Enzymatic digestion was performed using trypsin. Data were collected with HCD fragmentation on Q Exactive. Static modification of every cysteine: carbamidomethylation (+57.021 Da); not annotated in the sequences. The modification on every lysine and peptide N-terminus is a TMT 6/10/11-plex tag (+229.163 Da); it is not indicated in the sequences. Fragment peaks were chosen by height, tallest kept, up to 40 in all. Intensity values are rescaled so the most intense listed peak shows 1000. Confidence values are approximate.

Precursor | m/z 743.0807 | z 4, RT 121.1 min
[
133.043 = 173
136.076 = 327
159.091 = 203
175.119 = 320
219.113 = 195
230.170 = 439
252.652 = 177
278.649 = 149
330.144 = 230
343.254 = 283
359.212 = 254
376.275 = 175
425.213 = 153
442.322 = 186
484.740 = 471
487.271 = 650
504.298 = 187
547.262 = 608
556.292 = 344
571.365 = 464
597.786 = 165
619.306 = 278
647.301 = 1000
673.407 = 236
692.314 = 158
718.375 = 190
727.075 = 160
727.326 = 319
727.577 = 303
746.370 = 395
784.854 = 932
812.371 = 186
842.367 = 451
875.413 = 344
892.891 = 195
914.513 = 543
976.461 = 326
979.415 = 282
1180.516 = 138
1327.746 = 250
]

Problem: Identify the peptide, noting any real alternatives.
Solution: EQCVEM[+15.9949]YTDGQWNDRNCLYSR
Reliability: highly likely, 90%

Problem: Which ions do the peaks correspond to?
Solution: b3 = 647.30, y12^2 = 784.85, b2 = 487.27, y7^2 = 484.74, y13^2 = 842.37, cleaved tag = 230.17, b4 = 746.37, b5 = 875.41, immonium Y = 136.08, y1 = 175.12, precursor-CH4SO^4 isotope = 727.33, precursor-CH4SO^4 2nd isotope = 727.58, a3 = 619.31, b1 = 359.21, immonium W = 159.09, y14^2 = 892.89, a4 = 718.38, y6 = 812.37, immonium C(cam) = 133.04, precursor-CH4SO^4 = 727.08, y10^2 = 692.31, y3 = 425.21, y9-NH3 = 1180.52